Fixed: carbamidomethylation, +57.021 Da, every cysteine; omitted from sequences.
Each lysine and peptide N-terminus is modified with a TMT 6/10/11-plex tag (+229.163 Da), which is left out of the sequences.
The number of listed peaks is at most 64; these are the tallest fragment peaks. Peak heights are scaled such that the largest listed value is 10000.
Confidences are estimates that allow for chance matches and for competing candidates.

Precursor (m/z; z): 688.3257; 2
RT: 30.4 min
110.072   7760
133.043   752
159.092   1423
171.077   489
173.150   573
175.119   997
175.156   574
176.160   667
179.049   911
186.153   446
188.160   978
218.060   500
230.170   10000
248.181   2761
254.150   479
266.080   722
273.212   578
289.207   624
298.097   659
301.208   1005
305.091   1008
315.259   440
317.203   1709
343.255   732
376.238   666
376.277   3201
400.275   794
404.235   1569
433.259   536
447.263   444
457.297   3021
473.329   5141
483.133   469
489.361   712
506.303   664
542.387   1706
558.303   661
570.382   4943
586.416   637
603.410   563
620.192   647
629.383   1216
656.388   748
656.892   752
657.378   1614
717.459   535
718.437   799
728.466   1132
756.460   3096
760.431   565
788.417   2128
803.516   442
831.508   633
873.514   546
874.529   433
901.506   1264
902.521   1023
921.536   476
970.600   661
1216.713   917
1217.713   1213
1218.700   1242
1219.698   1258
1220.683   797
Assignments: 179.05 = y1 +C; 266.08 = y2 +S; 483.13 = y4 +CG; 620.19 = y5 +H; 301.21 = b1 +A; 400.28 = b2 +V; 457.30 = b3 +G; 570.38 = b4 +I; 756.46 = b5 +W; 447.26 = b6^2 +H; 305.09 = y3-H2O; 273.21 = a1; 542.39 = a4; 728.47 = a5; 110.07 = immonium H; 133.04 = immonium C(cam); 159.09 = immonium W; 230.17 = cleaved tag
ID: AVGIWHCGSC
Confidence: confident
Chemical formula: C56[13C]4H91N16[15N]O16S2 | Cleavages seen: 8 of 9 | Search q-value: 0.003 | Protein: Large ribosomal subunit protein eL43 (RPL37A, P61513) | Taxon: Homo sapiens

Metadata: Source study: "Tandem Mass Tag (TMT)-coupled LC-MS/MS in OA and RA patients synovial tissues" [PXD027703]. Sample origin: Homo sapiens. Sample details: run type: fraction series; material: synovial tissue; mixed groups: rheumatoid arthritis pools and osteoarthritis pools; extract: high pH reversed-phase peptide fraction. Digestion of the proteins employed trypsin. Acquisition details: instrument Q Exactive, fragmentation HCD.